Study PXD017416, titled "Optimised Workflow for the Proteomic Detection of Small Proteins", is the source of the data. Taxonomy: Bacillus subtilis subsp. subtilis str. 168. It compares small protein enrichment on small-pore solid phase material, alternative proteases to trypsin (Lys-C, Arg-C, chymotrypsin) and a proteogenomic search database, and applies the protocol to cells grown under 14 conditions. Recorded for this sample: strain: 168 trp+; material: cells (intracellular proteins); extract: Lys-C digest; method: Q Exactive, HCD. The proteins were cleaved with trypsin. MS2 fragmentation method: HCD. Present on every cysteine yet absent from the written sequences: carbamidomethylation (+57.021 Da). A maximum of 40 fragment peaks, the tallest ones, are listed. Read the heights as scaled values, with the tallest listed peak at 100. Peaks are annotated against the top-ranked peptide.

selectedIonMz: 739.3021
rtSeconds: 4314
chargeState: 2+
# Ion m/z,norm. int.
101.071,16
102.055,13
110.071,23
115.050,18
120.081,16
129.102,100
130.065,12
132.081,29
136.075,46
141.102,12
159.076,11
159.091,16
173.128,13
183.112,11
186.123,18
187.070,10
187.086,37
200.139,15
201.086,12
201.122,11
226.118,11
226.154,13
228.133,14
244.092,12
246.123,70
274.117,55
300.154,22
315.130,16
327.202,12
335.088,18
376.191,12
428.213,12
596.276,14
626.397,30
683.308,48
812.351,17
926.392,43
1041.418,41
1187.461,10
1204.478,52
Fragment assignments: 246.123: a2 | 274.117: b2 | 1204.478: y10 | 683.308: y6 | 136.075: imm(Y) | 926.392: y8 | 1041.418: y9 | 812.351: y7 | 159.091: imm(W) | 596.276: y5 | 102.055: imm(E) | 244.092: internal NE | 376.191: y3 | 1187.461: y10-NH3
First choice: SWYDNESGYSNR [almost certain, 99%]
PTMs: none; Theoretical neutral mass: 1476.5906 Da; Precursor mass error: -0.6 ppm; Species: Bacillus subtilis; Peptide ends: one end was not made by the enzyme